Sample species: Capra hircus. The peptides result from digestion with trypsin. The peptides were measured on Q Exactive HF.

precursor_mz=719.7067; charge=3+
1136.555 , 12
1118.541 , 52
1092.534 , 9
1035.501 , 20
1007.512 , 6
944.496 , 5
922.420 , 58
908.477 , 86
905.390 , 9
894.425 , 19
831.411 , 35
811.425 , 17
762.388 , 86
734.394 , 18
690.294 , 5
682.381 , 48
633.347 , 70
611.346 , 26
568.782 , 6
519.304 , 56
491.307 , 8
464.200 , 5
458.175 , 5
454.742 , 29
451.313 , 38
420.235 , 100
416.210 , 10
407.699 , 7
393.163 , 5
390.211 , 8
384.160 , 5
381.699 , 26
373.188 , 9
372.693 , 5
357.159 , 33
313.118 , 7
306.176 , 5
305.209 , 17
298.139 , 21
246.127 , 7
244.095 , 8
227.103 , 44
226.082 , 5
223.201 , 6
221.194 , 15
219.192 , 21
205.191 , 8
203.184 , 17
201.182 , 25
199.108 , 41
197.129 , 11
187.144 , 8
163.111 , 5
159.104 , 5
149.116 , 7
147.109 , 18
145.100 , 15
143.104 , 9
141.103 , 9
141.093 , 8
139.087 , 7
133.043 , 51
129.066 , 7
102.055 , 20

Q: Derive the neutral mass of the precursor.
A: In daltons, 2156.098, from (m/z − 1.00728) × 3.

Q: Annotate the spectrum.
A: imm E (102.055); imm C(cam) (133.043); PE-CO internal (199.108); PE internal (227.103); PEA internal (298.139); cleaved tag (305.209); y_2++ (306.176); b_1 (420.235); y_1 (451.313); y_5++ (454.742); a_2 (491.307); b_2 (519.304); y_2 (611.346); b_3 (633.347); y_3 (682.381); a_4 (734.394); b_4 (762.388); y_4 (811.425); a_5 (894.425); b_5-NH3 (905.390); y_5 (908.477); b_5 (922.420); a_6 (1007.512); b_6 (1035.501); b_7-H2O (1118.541); b_7 (1136.555)

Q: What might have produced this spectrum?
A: (+304.21)-DVNEC(+57.02)LTIPEAC(+57.02)K(+304.21), very strong, 99%

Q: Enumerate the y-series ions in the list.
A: y1, y2, y3, y4 and y5.

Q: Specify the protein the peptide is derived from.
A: EGF-containing fibulin-like extracellular matrix protein 2 (EFEMP2, A0A452EXQ1), residues 54 to 66.